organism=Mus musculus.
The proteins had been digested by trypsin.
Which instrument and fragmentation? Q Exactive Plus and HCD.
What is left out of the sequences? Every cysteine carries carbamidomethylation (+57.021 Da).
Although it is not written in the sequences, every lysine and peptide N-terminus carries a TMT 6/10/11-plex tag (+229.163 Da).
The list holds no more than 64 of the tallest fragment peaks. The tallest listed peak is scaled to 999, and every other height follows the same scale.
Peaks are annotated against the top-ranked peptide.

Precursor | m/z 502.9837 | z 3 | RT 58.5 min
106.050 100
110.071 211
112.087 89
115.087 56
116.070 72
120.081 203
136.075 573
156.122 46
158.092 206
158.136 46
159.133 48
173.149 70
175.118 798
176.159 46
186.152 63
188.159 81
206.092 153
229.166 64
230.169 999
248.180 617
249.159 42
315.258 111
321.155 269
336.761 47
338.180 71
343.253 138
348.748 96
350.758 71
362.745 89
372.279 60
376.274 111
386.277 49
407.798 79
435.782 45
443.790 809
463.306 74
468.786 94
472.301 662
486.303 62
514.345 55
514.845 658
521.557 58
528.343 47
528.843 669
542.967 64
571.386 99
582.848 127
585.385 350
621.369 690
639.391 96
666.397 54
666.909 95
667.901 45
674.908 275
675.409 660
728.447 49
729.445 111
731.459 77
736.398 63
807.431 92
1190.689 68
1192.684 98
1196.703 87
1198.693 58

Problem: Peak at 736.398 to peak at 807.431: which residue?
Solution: The residue mass of alanine (A) is 71.037, which matches the gap of 71.033.

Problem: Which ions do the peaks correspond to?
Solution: 175.118: y1 | 338.180: y2 | 621.369: y5 | 736.398: y6 | 807.431: y7 | 582.848: y8++ | 343.253: b1 | 350.758: b2++ | 386.277: b3++ | 443.790: b4++ | 472.301: b5++ | 528.843: b6++ | 585.385: b7++ | 158.092: y1-NH3 | 321.155: y2-NH3 | 315.258: a1 | 112.087: imm R-NH3 | 136.075: imm Y | 230.169: whole tag

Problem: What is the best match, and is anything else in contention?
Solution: LKADGLIYR
Match confidence: 0.99

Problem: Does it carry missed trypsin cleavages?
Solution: Missed cleavages: 1; C-terminal to K2.